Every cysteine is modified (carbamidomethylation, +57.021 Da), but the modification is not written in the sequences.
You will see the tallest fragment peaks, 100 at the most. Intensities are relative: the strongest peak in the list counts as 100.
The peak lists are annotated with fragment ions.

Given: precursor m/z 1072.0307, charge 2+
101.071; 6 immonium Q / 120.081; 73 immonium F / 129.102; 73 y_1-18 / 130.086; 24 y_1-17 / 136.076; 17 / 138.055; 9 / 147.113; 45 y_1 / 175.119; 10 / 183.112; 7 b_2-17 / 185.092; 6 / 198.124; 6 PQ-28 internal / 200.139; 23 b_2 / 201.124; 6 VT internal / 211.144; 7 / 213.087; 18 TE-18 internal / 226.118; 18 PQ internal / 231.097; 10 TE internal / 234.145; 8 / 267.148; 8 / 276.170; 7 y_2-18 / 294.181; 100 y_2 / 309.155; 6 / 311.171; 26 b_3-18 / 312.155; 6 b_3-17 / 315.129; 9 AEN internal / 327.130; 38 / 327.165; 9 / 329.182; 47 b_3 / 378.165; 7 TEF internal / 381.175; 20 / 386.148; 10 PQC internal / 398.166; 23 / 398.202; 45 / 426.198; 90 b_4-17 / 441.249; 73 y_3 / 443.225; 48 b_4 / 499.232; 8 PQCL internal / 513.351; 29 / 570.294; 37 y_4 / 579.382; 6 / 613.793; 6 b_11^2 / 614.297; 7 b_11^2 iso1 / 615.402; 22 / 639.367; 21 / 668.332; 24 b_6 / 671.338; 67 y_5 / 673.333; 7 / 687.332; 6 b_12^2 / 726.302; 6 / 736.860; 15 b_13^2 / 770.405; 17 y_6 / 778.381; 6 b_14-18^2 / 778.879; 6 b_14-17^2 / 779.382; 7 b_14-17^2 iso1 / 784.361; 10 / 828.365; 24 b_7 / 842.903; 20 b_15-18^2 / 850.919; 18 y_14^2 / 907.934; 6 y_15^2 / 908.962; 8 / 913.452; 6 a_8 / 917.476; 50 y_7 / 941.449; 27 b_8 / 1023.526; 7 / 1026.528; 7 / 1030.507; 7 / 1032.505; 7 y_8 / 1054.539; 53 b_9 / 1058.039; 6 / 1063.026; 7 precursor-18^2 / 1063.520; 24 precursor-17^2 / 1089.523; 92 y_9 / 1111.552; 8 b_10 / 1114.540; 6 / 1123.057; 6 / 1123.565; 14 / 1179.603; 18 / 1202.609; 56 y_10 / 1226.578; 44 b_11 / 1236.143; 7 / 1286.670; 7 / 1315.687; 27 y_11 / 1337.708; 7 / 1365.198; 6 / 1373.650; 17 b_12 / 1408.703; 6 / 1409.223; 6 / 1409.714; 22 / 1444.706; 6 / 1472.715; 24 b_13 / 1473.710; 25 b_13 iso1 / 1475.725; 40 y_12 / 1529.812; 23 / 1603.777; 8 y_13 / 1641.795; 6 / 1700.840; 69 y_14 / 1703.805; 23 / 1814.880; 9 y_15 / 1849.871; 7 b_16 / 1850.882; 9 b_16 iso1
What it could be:
1. KAENPQCLLGDFVTEFFK (99%)
Modifications: only the fixed ones
Molecular formula: C98H147N23O29S
Calculated mass: 2142.0456 Da
Error: +0.6 ppm
Taxon: Homo sapiens
Precursor neutral mass: 2142.047 Da
Order not shown by the fragments: K1-A2

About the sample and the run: Species sampled: Homo sapiens. Sample details: material: bladder tissue; method: LC-MS/MS, Q Exactive HF. Protease used: trypsin. Fragmentation | HCD.